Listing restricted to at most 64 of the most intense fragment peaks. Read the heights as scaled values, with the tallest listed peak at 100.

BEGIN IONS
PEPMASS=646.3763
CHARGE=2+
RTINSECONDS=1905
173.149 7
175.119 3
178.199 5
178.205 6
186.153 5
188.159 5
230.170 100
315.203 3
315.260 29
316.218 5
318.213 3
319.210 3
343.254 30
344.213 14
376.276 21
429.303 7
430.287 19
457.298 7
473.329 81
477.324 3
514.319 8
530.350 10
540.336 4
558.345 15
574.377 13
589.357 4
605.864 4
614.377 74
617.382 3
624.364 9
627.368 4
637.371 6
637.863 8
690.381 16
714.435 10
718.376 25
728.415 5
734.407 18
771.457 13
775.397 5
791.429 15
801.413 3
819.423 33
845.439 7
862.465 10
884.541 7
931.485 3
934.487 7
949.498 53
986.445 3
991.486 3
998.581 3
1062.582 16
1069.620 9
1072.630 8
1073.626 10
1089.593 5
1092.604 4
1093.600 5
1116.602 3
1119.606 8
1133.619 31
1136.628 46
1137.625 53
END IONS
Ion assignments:
* 376.276 = y1 +K(+229.16)
* 473.329 = y2 +P
* 574.377 = y3 +T
* 734.407 = y4 +C(+57.02)
* 862.465 = y5 +Q
* 949.498 = y6 +S
* 343.254 = b1 +(+229.16)-I
* 430.287 = b2 +S
* 558.345 = b3 +Q
* 718.376 = b4 +C(+57.02)
* 819.423 = b5 +T
* 845.439 = y5-NH3
* 931.485 = y6-H2O
* 540.336 = b3-H2O
* 801.413 = b5-H2O
* 315.260 = a1
* 530.350 = a3
* 690.381 = a4
* 791.429 = a5
* 637.371 = precursor-H2O^2
* 637.863 = precursor-NH3^2
* 230.170 = cleaved tag
Best match: (+229.16)-ISQC(+57.02)TPK(+229.16)
How sure: 99%
Competing matches: none in contention
PTMs: a TMT 6/10/11-plex tag on the N-terminus, carbamidomethylation on C4 and a TMT 6/10/11-plex tag on K7
Chemical formula: C50[13C]8H100N12[15N]2O16S
Monoisotopic mass: 1290.7372 Da
Mass error: +0.7 ppm
Explained intensity: 54%
Bonds covered: 6 of 6
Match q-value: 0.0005
Protein: Malate dehydrogenase, mitochondrial (Mdh2, P08249)
Protein positions: 209-215
Neutral mass: 1290.738 Da

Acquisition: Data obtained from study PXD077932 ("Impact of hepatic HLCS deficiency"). The analysed material came from Mus musculus. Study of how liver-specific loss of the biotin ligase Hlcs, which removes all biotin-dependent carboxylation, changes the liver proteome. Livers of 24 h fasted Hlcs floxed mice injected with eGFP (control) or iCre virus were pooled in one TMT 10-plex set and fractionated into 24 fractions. Digestion protease: trypsin. Recorded with HCD fragmentation (instrument: Orbitrap Fusion Lumos).